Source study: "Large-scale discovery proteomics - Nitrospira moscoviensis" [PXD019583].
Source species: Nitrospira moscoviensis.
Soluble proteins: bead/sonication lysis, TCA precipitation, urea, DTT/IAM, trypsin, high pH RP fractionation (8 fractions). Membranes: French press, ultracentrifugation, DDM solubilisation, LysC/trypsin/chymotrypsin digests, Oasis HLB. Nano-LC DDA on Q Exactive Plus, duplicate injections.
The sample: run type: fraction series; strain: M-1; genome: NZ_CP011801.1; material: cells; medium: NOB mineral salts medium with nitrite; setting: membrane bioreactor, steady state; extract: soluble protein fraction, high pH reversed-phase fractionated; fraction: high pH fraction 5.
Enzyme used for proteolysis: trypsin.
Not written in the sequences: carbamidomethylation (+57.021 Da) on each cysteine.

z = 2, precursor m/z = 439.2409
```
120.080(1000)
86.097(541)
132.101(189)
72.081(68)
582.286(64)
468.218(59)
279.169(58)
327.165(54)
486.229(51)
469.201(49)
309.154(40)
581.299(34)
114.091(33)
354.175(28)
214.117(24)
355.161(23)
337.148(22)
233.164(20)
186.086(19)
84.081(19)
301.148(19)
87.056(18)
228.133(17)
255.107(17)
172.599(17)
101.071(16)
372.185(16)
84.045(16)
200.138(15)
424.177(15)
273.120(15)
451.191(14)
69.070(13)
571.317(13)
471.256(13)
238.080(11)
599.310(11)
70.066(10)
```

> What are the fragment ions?
y1 +I 132.10 | y2 +F 279.17 | b2 +QG 186.09 | b3 +S 273.12 | b4 +V 372.19 | b5 +N 486.23 | b6 +L 599.31 | y1-H2O 114.09 | b3-H2O 255.11 | b4-H2O 354.18 | b4-NH3 355.16 | b5-H2O 468.22 | b5-NH3 469.20 | b6-H2O 581.30 | b6-NH3 582.29 | a1 101.07 | a6 571.32 | internal NL-CO 200.14 | internal VN 214.12 | internal NL 228.13 | internal SVN 301.15 | immonium V 72.08 | immonium Q-NH3 84.05 | immonium L/I 86.10 | immonium N 87.06 | immonium F 120.08

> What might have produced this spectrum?
QGSVNLFI
Certainty: almost certain, 99%

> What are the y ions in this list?
y1 and y2.

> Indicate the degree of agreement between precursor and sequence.
The expected m/z is 439.2425, making the error -3.7 ppm.